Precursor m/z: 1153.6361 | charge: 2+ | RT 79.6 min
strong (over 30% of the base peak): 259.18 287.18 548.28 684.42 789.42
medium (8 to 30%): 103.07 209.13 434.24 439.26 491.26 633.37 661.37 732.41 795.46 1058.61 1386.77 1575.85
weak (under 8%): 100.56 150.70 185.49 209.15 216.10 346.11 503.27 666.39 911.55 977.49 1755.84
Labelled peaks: a2 259.18; b2 287.18; b3 434.24; b4 491.26; b5 548.28; a6 633.37; b6 661.37; y6 684.42; b7 732.41; b8 789.42; y7-NH3 795.46; y8 911.55; b10 977.49; y9 1058.61
Putative IDs: {"[+26.0157]-FLFGGLAGMGATVFVQPLDLVK": 0.90}
Modified residues: an acetaldehyde adduct on the N-terminus
Error: +1.4 ppm
Intensity explained: 81%
Bonds covered: 11 of 21
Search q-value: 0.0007
Source protein: Mitochondrial 2-oxoglutarate/malate carrier protein (SLC25A11, Q02978)
Location: 25-46
Order not shown by the fragments: F1-L2, M9-G10, A11-V13, V15-Q16, P17-K22

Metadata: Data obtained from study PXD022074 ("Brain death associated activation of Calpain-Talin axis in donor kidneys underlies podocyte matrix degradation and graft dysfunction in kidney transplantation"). The sample was sourced from Homo sapiens. The sample: run type: fraction series; material: kidney cortex biopsy, pooled; fraction: gel slice 18. Proteins were digested with trypsin. Spectra from Q Exactive HF.